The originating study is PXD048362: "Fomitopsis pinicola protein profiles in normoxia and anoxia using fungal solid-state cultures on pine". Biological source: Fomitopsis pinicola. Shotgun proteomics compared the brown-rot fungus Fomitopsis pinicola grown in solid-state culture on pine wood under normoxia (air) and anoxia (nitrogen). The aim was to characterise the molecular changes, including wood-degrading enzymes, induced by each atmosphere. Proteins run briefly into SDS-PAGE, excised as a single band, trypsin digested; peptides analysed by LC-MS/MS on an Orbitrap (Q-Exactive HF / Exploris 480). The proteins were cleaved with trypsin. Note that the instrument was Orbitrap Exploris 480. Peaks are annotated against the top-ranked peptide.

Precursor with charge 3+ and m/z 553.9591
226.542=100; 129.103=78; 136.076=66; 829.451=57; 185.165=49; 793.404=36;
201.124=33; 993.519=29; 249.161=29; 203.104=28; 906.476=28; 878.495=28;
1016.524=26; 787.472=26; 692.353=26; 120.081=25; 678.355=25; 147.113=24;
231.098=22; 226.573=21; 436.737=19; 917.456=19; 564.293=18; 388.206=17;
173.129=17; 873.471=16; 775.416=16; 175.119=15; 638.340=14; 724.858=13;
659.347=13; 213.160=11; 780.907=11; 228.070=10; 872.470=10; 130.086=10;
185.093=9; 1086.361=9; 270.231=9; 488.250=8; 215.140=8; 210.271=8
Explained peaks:
y1 +K: 147.113
y3(2+) +VV: 173.129
y8: 917.456
y9 +V: 1016.524
y11(2+) +MK: 638.340
y14(2+) +LGD: 780.907
b2 +VL: 213.160
y1-H2O: 129.103
y1-NH3: 130.086
y10-NH3(2+): 564.293
a2: 185.165
Candidates:
* VLGDMKVDEAEQVVK (secure)
Formula: C71H122N18O25S
Monoisotopic mass: 1658.8549 Da
Share of listed intensity explained: 27%
Neutral mass: 1658.855 Da